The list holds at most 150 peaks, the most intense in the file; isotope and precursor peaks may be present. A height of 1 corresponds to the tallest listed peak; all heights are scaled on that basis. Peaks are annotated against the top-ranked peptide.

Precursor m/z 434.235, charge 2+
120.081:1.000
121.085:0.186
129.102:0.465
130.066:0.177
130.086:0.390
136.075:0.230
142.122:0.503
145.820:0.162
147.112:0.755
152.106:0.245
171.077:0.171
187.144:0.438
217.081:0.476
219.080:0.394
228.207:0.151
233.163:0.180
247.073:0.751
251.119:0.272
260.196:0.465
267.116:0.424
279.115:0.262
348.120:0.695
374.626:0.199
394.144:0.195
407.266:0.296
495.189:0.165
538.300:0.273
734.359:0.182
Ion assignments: y1 +K at 147.11, y2 +I at 260.20, y3 +F at 407.27, y4 +M at 538.30, y1-18 at 129.10, y1-17 at 130.09, a2 at 187.14, int(TDM) at 348.12, int(DMF) at 394.14, int(TDMF) at 495.19, F immonium at 120.08, F immonium iso1 at 121.09
Suggested sequence: LTDMFIK
Chance of being right: 0.70
Other contenders: ESLMFIK, probability 0.10
Different peptides fit this precursor.

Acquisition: Organisms in this study: Candida albicans and Proteus mirabilis HI4320. Experimental condition: strain: HI4320; medium: KBM cell culture medium; treatment: none (unconditioned medium); time: 5 h. The sample was digested using trypsin. Acquisition was done on Q Exactive HF.